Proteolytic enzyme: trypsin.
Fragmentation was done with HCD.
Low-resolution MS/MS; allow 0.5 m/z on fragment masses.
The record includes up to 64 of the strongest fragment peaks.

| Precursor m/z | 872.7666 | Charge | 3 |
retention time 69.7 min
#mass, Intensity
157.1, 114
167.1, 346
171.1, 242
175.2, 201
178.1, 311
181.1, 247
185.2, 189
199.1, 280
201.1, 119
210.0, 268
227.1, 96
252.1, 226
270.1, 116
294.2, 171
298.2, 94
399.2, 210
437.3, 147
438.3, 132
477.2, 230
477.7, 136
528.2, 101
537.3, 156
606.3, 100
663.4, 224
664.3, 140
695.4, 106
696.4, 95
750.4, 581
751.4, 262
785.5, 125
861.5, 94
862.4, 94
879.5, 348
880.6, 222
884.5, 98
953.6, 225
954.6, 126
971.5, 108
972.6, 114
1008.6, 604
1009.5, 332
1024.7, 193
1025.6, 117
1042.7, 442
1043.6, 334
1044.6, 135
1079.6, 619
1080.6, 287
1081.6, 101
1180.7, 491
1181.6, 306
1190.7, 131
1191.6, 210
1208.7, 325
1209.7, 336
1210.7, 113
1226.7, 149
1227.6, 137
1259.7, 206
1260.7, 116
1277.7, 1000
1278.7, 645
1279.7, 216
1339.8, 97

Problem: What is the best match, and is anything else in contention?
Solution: YPSPPVGSVSAPSLPTAEESPEYVR (99%)

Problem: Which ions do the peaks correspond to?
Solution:
| m/z | ion |
|---|---|
| 157.1 | y1-H2O |
| 175.2 | y1 |
| 437.3 | y3 |
| 663.4 | y5 |
| 750.4 | y6 |
| 751.4 | y6 13C |
| 785.5 | b8 |
| 879.5 | y7 |
| 880.6 | y7 13C |
| 884.5 | b9 |
| 953.6 | b10-H2O |
| 954.6 | b10-H2O 13C |
| 971.5 | b10 |
| 1008.6 | y8 |
| 1009.5 | y8 13C |
| 1024.7 | b11-H2O |
| 1025.6 | b11-H2O 13C |
| 1042.7 | b11 |
| 1043.6 | b11 13C |
| 1079.6 | y9 |
| 1080.6 | y9 13C |
| 1180.7 | y10 |
| 1181.6 | y10 13C |
| 1226.7 | b13 |
| 1227.6 | b13 13C |
| 1259.7 | y11-H2O |
| 1277.7 | y11 |
| 1278.7 | y11 13C |
| 1339.8 | b14 |

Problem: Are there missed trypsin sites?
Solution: Missed sites: 0.

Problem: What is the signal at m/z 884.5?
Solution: The annotation at m/z 884.5 is b9, which stands for the first 9 residues (YPSPPVGSV), charge 1+.

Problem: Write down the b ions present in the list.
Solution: b8, b9, b10, b11, b13 and b14.

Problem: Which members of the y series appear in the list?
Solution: y1, y3, y5, y6, y7, y8, y9, y10 and y11.